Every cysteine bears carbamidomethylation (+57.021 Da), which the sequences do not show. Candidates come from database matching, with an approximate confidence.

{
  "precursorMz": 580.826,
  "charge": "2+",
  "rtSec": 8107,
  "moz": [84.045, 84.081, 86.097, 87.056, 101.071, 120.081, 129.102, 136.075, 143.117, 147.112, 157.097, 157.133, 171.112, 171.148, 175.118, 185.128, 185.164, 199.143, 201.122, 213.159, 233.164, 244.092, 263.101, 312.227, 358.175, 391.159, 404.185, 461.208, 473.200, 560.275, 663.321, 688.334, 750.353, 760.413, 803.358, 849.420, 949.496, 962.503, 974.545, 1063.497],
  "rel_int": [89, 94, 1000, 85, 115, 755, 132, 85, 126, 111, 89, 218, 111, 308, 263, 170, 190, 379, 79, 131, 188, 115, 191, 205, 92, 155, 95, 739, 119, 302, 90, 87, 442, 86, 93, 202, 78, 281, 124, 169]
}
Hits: {"VVLVSSLCAGR": 0.99}
Elemental formula: C49H89N15O15S | Theoretical neutral mass: 1159.6383 Da | Explained intensity: 38% | Backbone bonds with an ion: 5 of 10 | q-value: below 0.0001 | Measured neutral mass: 1159.637 Da | Residues whose order the peaks leave open: S6-G10
Peak assignments:
| m/z | ion |
|---|---|
| 175.118 | y1 |
| 663.321 | y6 |
| 750.353 | y7 |
| 849.420 | y8 |
| 962.503 | y9 |
| 199.143 | b2 |
| 312.227 | b3 |
| 171.148 | a2 |
| 86.097 | L/I immonium |

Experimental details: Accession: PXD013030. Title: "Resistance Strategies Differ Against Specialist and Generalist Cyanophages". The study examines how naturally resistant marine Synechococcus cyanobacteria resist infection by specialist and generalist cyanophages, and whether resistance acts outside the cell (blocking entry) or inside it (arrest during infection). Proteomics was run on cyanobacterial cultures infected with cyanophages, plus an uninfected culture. Recorded for this sample: organism: Synechococcus; treatment: cyanophage infection. Digest: trypsin. Instrument used: Q Exactive. Fragmentation used: HCD.